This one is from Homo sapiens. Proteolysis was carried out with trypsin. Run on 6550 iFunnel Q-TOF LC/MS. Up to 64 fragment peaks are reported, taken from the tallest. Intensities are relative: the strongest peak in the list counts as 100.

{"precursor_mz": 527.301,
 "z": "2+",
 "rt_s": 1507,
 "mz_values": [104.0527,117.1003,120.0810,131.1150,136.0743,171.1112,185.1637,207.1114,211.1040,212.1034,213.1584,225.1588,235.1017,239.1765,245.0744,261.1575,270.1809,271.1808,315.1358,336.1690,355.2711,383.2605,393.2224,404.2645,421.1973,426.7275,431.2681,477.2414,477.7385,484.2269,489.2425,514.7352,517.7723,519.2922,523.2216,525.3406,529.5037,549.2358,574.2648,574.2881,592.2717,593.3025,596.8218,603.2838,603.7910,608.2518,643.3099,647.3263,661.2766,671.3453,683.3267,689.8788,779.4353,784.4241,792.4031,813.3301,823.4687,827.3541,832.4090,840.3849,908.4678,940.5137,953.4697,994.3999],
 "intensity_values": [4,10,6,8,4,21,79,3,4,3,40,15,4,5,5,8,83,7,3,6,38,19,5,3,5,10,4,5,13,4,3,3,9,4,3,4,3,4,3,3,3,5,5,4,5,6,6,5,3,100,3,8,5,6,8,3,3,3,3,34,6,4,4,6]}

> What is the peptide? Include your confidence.
LGVIPNVEGR (prob. 0.90)

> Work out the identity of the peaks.
574.2881 = y5, 671.3453 = y6 +P, 336.1690 = y6 2+, 784.4241 = y7 +I, 940.5137 = y9 +GV, 171.1112 = b2 +LG, 270.1809 = b3 +V, 383.2605 = b4 +I

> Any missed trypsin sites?
No missed cleavages.

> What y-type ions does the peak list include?
y5, y6, y7 and y9.

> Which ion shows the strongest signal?
At m/z 671.3453 the ion is y6, which denotes the last 6 residues (PNVEGR), charge 1+.

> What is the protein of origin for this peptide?
NADPH:adrenodoxin oxidoreductase, mitochondrial (FDXR, P22570), residues 377 to 386.